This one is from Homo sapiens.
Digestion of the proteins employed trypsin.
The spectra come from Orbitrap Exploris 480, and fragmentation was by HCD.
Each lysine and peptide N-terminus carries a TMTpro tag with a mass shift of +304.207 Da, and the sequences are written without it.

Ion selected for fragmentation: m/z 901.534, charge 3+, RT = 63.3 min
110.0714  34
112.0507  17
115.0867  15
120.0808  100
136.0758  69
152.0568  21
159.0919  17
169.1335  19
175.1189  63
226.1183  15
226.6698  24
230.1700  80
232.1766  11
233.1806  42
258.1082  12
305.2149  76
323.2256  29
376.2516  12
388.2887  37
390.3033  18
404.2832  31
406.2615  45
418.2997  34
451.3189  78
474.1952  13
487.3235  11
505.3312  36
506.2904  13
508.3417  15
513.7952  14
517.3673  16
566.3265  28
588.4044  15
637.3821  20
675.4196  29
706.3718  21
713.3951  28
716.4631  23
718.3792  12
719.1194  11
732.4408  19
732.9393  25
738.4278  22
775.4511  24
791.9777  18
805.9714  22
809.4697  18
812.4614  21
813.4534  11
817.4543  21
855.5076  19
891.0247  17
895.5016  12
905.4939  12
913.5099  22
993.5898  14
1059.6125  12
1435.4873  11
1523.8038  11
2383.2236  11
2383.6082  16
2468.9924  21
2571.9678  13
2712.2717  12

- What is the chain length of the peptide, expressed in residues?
  It contains 17 residues.

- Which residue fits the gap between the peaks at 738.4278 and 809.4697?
  The gap comes to 71.0419. The residue that fits is alanine (A), residue mass 71.0371.

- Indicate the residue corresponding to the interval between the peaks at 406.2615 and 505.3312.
  The gap is 99.0697, which matches valine (V), residue mass 99.0684.

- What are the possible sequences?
  TVPKTVDNFVALATGEK, probability 99%

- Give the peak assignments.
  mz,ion
451.32,y1
637.38,y3
738.43,y4
809.47,y5
993.59,y7
406.26,b1
505.33,b2
675.42,b7^2
732.44,b8^2
805.97,b9^2
855.51,b10^2
891.02,b11^2
487.32,b2-H2O
120.08,imm. F
305.21,whole tag
732.94,b8^2 iso1

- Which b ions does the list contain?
  b1, b2, b7, b8, b9, b10 and b11.